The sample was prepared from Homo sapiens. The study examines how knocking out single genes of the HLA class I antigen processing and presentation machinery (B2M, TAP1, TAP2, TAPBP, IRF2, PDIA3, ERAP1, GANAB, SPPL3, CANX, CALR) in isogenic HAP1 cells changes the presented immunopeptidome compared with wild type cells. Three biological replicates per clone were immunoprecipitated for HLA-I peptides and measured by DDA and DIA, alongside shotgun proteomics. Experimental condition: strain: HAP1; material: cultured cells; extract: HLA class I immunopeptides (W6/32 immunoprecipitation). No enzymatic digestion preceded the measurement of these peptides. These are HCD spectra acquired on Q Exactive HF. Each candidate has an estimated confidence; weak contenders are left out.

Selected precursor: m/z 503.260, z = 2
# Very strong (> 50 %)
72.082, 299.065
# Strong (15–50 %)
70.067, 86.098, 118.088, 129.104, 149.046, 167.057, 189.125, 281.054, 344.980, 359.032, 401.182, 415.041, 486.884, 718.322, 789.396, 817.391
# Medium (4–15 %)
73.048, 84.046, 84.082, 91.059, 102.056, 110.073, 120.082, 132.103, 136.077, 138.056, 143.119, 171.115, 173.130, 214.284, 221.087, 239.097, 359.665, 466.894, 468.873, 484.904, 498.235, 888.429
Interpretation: REDPYGVAV, firm, 99%
Calculated monoisotopic mass: 1004.4927 Da
Intensity explained: 37%
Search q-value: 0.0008
Protein's organism: Homo sapiens
Measured neutral mass: 1004.505 Da
Fragment annotation: 70.067 imm(P); 72.082 imm(V); 84.046 imm(E-H2O); 102.056 imm(E); 118.088 y1; 136.077 imm(Y); 171.115 y2-H2O; 189.125 y2; 359.665 b6++; 401.182 b3; 498.235 b4; 718.322 b6; 789.396 a7; 817.391 b7; 888.429 b8